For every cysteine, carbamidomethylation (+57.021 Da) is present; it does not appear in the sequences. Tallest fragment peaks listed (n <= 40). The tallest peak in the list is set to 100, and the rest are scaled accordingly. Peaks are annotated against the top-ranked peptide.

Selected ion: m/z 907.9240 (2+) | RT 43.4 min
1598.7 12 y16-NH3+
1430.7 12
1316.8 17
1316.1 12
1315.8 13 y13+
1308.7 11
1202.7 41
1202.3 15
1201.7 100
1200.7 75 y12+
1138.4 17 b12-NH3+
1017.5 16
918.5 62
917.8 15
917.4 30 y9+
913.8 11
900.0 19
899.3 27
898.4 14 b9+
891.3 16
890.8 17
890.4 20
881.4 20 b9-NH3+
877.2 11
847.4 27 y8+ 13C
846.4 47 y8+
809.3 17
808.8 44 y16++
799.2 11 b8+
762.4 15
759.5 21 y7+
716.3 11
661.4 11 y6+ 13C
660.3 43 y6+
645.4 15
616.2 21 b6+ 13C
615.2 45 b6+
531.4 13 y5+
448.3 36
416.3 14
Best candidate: AQGENDPSVASVEANQAK
P(correct): 99%
Modified residues: none; Molecular formula: C73H119N23O31; Calculated mass: 1813.8442 Da; Matched intensity: 47%; Bond coverage: 9 of 17; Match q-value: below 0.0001; From protein: Uncharacterized protein (AB1Y20_009415, A0AB34K0N2); Taxon: Prymnesium parvum; Measured neutral mass: 1813.833 Da; Residues the ladder does not order: A1-Q2, G3-N5, P7-S8, A14-K18

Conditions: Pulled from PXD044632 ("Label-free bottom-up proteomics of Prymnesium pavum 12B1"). The specimen is from Prymnesium parvum. Experimental condition: strain: 12B1; material: lyophilized cell pellet; extract: tryptic peptides (urea/SDS lysate). Digestion: trypsin. Instrument = Orbitrap Fusion; fragmentation = CID. Fragments were measured at unit resolution, so match them within 0.5 m/z.